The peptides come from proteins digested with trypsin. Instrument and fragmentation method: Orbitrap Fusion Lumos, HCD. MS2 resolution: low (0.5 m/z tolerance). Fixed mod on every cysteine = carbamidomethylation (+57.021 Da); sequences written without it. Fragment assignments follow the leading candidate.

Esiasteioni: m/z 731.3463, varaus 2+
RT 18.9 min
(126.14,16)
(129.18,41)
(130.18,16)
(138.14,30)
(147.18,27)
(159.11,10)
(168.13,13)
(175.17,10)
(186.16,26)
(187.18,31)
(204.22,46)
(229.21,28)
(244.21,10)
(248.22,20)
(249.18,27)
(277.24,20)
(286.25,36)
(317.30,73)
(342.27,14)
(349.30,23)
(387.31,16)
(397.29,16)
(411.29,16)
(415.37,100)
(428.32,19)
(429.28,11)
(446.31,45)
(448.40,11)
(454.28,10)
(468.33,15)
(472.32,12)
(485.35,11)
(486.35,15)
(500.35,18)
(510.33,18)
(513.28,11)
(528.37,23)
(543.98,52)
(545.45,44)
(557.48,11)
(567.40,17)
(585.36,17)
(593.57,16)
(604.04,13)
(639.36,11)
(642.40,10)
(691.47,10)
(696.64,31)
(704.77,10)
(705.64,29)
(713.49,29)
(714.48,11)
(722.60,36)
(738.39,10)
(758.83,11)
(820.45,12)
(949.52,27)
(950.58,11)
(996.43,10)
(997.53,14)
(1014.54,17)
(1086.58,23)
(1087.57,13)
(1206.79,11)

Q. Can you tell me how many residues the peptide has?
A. A total of 12 residues.

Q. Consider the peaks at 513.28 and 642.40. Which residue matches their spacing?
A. The residue matching the gap of 129.12 is glutamate (E), residue mass 129.04.

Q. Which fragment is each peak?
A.
* 543.98 = y9(2+)
* 129.18 = y1-H2O
* 722.60 = parent-H2O(2+)
* 147.18 = y1
* 949.52 = y8
* 249.18 = a2
* 349.30 = y3
* 1086.58 = y9
* 277.24 = b2
* 248.22 = y2
* 1014.54 = b8
* 593.57 = y10(2+)
* 997.53 = b8-NH3
* 1087.57 = y9 M+1
* 820.45 = y7
* 950.58 = y8 M+1
* 485.35 = a4
* 448.40 = y4
* 557.48 = b9(2+)
* 513.28 = b4
* 996.43 = b8-H2O
* 642.40 = b5
* 691.47 = y6

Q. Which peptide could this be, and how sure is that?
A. EFVHEENEVTTK
Reliability: very high, 99%

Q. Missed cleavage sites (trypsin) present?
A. Missed cleavages: none.

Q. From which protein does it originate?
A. Prolyl endopeptidase (A0A913WX46), residues 694 to 705; the same sequence is also encoded elsewhere (other genes: 1).